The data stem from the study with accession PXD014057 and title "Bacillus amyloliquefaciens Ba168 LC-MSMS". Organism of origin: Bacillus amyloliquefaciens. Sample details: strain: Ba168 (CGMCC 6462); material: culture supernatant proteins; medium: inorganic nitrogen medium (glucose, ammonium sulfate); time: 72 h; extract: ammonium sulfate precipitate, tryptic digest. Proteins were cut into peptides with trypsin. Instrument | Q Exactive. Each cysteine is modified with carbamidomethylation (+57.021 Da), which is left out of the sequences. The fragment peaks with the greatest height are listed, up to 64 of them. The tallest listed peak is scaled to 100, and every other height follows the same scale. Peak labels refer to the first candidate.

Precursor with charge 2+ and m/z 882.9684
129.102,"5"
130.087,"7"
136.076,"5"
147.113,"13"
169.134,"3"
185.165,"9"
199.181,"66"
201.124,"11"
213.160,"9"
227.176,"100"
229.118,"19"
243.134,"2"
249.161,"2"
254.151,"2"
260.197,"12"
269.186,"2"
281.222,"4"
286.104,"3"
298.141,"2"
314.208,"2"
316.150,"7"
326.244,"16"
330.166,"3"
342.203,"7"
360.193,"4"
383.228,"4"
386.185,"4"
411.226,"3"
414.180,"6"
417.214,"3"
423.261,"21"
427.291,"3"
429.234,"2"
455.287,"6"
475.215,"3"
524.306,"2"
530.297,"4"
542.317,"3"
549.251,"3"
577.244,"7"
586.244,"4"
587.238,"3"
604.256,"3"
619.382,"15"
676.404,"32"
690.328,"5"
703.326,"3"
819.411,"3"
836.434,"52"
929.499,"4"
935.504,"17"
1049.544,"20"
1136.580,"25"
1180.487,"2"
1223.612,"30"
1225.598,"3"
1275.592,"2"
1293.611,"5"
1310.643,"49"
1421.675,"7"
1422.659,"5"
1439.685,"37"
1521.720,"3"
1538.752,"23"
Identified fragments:
147.11: y1
260.20: y2
423.26: y3
619.38: y5
676.40: y6
836.43: y7
935.50: y8
1049.54: y9
1136.58: y10
1223.61: y11
1310.64: y12
1439.69: y13
1538.75: y14
227.18: b2
326.24: b3
455.29: b4
542.32: b5
929.50: b9
129.10: y1-H2O
130.09: y1-NH3
819.41: y7-NH3
1293.61: y12-NH3
1421.68: y13-H2O
1422.66: y13-NH3
1521.72: y14-NH3
524.31: b5-H2O
1225.60: b12-H2O
199.18: a2
427.29: a4
185.17: internal LV-CO
201.12: internal VE-CO
213.16: internal LV
229.12: internal VE
254.15: internal GPV
298.14: internal VES-H2O
316.15: internal VES
342.20: internal LVE
360.19: internal PVY
414.18: internal VCGP
417.21: internal GPVY
429.23: internal LVES
136.08: Imm-Y
Assignment: ILVESSSNVCGPVYIK (confidence 0.90)
Bond coverage: 13 of 15 | Species: Bacillus amyloliquefaciens | Measured neutral mass: 1763.922 Da | Residues whose order the peaks leave open: P12-V13